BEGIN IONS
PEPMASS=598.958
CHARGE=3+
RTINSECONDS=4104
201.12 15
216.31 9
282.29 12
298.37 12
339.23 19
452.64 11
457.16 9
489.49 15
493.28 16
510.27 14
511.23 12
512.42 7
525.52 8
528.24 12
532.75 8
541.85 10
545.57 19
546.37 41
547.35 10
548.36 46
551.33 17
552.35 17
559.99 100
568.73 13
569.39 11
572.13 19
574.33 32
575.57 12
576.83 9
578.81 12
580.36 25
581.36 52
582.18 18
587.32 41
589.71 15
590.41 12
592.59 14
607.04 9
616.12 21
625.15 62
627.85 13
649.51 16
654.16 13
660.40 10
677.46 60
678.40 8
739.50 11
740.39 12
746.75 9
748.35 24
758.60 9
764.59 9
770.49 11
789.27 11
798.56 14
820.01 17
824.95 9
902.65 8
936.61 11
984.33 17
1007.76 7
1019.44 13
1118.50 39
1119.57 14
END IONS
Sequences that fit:
1. VTVPDSFTGDVMGDLNK [99%]
Mods: none | Formula: C77H123N19O28S | Theoretical neutral mass: 1793.8506 Da | Explained intensity: 47% | Backbone bonds with an ion: 8 of 16 | Precursor neutral mass: 1793.852 Da
Annotation: 201.12 -> b2 | 282.29 -> b3-18 | 339.23 -> y6(2+) | 489.49 -> y4 | 510.27 -> b10(2+) | 525.52 -> y10(2+) | 546.37 -> y5 | 547.35 -> y5 13C | 559.99 -> b11(2+) | 581.36 -> b6-18 | 582.18 -> b6-18 13C | 625.15 -> b12(2+) | 654.16 -> b13(2+) | 660.40 -> y6-17 | 677.46 -> y6 | 678.40 -> y6 13C | 748.35 -> y14(2+) | 824.95 -> b16(2+) | 1019.44 -> b10 | 1118.50 -> b11 | 1119.57 -> b11 13C

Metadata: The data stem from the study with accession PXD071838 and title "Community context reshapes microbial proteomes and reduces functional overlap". Enzyme used for proteolysis: trypsin. The experiment used CID for fragmentation. Fragments were measured at unit resolution, so match them within 0.5 m/z.